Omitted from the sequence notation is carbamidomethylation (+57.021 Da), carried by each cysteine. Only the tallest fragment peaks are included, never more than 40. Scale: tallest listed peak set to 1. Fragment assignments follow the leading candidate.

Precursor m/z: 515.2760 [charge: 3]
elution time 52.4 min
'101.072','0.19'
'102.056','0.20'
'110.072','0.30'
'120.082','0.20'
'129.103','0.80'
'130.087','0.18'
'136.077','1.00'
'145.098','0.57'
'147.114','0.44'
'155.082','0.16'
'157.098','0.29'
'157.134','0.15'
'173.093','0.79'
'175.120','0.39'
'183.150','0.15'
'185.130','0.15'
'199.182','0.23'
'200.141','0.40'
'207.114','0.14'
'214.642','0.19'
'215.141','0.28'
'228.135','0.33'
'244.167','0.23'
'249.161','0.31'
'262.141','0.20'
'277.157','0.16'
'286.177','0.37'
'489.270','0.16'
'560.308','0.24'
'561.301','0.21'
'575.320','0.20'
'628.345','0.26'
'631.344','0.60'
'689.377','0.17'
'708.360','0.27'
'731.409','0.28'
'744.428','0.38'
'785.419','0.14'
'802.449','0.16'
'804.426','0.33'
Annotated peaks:
147.114,y1
708.360,y12^2
129.103,y1-18
130.087,y1-17
110.072,Imm-H
136.077,Imm-Y
Candidate sequences:
1) KNHLDPDILYTSK	about even
Measured neutral mass: 1542.806 Da
Looks chimeric with: TALLAAGAVDK, 2+, precursor 515.31. Ions: b2 173.093, y2 262.141, b3 286.177, y5 489.270, y7 631.344, y8 744.428

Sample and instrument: Organism(s): Candida albicans. Experimental condition: material: isolated mitochondria; extract: FASP trypsin digest. Digestion enzyme: trypsin. Instrument = LTQ Orbitrap Elite; fragmentation = HCD.